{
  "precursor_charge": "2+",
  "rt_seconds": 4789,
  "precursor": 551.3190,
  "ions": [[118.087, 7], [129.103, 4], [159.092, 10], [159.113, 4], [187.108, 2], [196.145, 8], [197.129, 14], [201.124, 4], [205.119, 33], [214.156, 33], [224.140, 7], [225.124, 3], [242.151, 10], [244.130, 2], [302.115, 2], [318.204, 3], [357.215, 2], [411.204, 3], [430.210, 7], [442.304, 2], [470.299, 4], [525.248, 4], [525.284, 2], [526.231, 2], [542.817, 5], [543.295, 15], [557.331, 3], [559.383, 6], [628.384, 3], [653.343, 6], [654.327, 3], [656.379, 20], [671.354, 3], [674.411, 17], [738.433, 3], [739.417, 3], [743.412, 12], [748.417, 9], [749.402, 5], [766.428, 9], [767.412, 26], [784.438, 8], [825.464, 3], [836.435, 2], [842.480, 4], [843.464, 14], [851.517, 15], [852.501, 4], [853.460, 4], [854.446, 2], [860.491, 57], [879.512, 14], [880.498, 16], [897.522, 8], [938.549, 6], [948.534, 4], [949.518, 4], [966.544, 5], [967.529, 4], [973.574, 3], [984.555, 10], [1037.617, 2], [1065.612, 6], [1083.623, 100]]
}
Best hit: QIWDKILSV
Confidence: 0.99
Mods: none
Calculated mass: 1100.6230 Da
Precursor error: +0.4 ppm
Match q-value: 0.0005
Protein match: Dehydrogenase/reductase SDR family member 2, mitochondrial (DHRS2, Q13268)
Location: 136-144
Taxon: Homo sapiens
Stretches of unproven order: none
Ion assignments: 118.087 -> y1 | 159.092 -> W immonium | 187.108 -> y2-H2O | 201.124 -> int(LS) | 205.119 -> y2 | 214.156 -> a2 | 224.140 -> b2-H2O | 225.124 -> b2-NH3 | 242.151 -> b2 | 244.130 -> int(DK) | 302.115 -> int(WD) | 318.204 -> y3 | 357.215 -> int(DKI) | 411.204 -> b3-NH3 | 430.210 -> int(WDK) | 442.304 -> int(KILS) | 470.299 -> int(DKIL) | 525.248 -> b4-H2O | 526.231 -> b4-NH3 | 543.295 -> int(IWDK) | 559.383 -> y5 | 653.343 -> b5-H2O | 654.327 -> b5-NH3 | 671.354 -> b5 | 674.411 -> y6 | 766.428 -> b6-H2O | 767.412 -> b6-NH3 | 784.438 -> b6 | 842.480 -> y7-H2O | 843.464 -> y7-NH3 | 860.491 -> y7 | 879.512 -> b7-H2O | 880.498 -> b7-NH3 | 897.522 -> b7 | 966.544 -> b8-H2O | 967.529 -> b8-NH3 | 973.574 -> y8 | 984.555 -> b8

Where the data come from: Source species: Homo sapiens. Immunopeptidomics of the human ECN90 beta-cell line, resting or exposed to interferon-alpha, to see how the cytokine changes the HLA class I peptide repertoire. Only interferon-alpha-treated runs are present in this subset, with biological replicates split into odd and even HPLC fractions. HLA-I immunoprecipitation with W6/32 antibody, peptides eluted in 10% acetic acid, fractionated by RP-HPLC (odd/even pools), analysed on Ultimate 3000 RSLCnano with Fusion Lumos, C18 column, DDA, label-free. Conditions of this sample: strain: ECN90 beta-cell line; material: pancreatic beta cells; treatment: interferon-alpha; fraction: even HPLC fractions pool. Take into account that no protease digestion was applied to these peptides.